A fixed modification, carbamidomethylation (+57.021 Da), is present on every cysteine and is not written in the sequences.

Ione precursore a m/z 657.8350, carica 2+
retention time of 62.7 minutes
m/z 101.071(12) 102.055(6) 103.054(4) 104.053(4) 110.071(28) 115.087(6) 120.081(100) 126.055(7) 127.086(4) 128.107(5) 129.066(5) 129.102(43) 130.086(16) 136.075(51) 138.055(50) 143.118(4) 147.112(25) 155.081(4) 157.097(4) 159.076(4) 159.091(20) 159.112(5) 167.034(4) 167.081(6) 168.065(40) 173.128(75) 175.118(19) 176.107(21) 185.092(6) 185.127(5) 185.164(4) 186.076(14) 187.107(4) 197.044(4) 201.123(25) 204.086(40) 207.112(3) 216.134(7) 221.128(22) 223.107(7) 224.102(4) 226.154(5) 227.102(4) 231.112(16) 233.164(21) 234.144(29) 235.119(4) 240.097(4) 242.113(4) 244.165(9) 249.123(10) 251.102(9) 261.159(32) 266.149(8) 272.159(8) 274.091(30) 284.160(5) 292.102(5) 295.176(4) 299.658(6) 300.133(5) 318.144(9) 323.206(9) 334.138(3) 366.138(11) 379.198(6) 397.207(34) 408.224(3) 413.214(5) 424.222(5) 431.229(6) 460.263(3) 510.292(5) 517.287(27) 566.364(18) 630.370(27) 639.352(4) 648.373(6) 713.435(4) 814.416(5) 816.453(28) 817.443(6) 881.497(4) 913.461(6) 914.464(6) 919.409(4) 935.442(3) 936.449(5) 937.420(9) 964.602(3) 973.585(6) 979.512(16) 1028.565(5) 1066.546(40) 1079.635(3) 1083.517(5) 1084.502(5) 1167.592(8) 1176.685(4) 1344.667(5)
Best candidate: FTSYWIGWVR (0.99)
Elemental formula: C66H87N15O14 | Precursor mass error: -0.2 ppm | Explained intensity: 31% | Protein: Immunoglobulin heavy variable 5-51 (IGHV5-51, A0A0C4DH38) | Organism: Homo sapiens | Neutral mass: 1313.655 Da | Cleavage: one end was not made by the enzyme
Assigned peaks: imm. F = 120.081, imm. Y = 136.075, imm. W = 159.091, y1 = 175.118, a2 = 221.128, b2-H2O = 231.112, b2 = 249.123, b3-H2O = 318.144, y3 = 460.263, y4 = 517.287, y5 = 630.370, y6 = 816.453, y7 = 979.512, y8 = 1066.546, y9 = 1167.592

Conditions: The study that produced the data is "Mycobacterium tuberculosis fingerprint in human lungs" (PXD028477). The study covers Homo sapiens and Mycobacterium tuberculosis H37Rv. EBC lyophilised; 35 µg protein in 5% SDS, TCEP/chloroacetamide, S-Trap trypsin digestion; nanoLC C18 50 cm, 60 min gradient, Q Exactive HF-X DDA top12 HCD; Mascot search against human and M. tuberculosis H37Rv. Recorded for this sample: material: exhaled breath condensate; extract: total protein, trypsin digest. Protease used: trypsin. Mass spectrometer: Q Exactive HF-X.